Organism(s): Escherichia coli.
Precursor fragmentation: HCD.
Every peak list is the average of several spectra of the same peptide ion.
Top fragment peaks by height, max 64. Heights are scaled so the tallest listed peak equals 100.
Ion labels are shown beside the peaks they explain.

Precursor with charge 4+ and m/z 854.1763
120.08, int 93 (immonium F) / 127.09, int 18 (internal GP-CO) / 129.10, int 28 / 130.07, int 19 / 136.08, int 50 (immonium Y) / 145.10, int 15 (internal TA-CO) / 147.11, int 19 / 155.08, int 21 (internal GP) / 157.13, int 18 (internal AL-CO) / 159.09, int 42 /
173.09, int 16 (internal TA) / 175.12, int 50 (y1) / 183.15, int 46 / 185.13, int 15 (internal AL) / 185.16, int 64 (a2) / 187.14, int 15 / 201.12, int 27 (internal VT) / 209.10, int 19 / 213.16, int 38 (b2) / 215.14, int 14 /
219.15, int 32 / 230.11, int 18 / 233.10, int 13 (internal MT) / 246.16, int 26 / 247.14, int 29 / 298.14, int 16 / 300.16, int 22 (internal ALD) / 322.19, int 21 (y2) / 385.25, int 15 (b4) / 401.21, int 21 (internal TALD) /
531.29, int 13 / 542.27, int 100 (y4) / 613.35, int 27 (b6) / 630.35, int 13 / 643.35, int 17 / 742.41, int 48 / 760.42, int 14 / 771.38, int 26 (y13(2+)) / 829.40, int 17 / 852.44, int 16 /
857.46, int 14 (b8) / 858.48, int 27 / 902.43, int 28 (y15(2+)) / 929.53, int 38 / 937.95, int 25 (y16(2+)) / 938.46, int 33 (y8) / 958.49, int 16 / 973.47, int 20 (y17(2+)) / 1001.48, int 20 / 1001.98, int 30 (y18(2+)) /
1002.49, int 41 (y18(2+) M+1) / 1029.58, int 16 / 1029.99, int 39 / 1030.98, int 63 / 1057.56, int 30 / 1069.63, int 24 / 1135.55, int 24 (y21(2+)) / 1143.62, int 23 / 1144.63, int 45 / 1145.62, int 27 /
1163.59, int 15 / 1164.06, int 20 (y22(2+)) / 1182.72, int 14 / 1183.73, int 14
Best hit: IVTALDIMTEGPLGGAAFN[Deamidated]NEFGRPALN[Deamidated]GYFR
Est. probability: 90%
Also possible: IVTALDIMTEGPLGGAAFNN[Deamidated]EFGRPALN[Deamidated]GYFR 5%
Formula: C154H233N39O47S; Theoretical neutral mass: 3412.6762 Da; Share of listed intensity explained: 51%; Backbone bonds with an ion: 15 of 31; Protein's organism: Escherichia coli; Residues whose order the peaks leave open: I1-V2, T3-A4, L5-D6, I7-M8, T9-E10, P12-G14, F18-N19, N20-R24, P25-N28, G29-Y30